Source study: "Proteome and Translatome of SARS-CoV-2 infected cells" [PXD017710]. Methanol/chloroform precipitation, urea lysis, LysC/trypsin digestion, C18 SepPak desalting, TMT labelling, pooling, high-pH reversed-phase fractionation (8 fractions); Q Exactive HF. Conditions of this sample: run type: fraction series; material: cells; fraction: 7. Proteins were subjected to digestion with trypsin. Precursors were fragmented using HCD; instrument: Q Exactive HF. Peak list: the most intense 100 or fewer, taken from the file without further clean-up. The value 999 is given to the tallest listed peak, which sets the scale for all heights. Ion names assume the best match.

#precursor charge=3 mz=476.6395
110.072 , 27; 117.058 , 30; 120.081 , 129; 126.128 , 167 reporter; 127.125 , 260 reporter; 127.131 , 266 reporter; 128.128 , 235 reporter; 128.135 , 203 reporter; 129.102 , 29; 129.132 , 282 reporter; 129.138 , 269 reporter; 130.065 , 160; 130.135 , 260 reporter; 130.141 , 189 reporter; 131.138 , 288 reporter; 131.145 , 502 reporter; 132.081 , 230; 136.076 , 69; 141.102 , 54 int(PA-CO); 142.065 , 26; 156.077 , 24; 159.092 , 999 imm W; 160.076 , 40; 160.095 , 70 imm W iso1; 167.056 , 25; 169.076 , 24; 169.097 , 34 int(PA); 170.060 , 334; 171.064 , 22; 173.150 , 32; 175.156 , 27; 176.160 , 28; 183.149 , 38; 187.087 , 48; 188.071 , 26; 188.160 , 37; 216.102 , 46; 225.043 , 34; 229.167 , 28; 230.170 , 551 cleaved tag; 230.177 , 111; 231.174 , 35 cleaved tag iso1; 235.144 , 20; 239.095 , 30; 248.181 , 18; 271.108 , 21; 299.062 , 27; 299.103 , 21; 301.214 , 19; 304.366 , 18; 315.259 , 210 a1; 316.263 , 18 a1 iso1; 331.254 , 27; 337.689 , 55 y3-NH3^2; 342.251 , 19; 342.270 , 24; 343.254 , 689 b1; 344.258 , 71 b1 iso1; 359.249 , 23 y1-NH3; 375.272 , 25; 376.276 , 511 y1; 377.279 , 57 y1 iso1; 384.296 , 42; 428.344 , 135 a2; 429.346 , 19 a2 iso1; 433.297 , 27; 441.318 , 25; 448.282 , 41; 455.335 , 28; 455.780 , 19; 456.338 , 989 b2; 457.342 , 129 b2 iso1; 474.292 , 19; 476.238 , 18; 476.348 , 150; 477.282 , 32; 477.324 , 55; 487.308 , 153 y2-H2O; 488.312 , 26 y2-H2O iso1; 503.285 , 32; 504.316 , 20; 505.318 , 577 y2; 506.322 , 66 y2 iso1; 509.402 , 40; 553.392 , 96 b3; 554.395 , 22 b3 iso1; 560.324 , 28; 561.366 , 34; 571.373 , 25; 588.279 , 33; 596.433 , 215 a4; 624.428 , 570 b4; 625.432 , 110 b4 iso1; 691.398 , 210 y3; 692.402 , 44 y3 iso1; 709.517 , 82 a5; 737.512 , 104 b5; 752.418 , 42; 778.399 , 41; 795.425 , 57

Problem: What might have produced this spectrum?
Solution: (tmt)-LIPALWEK(tmt) (0.99)

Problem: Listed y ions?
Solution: y1, y2 and y3.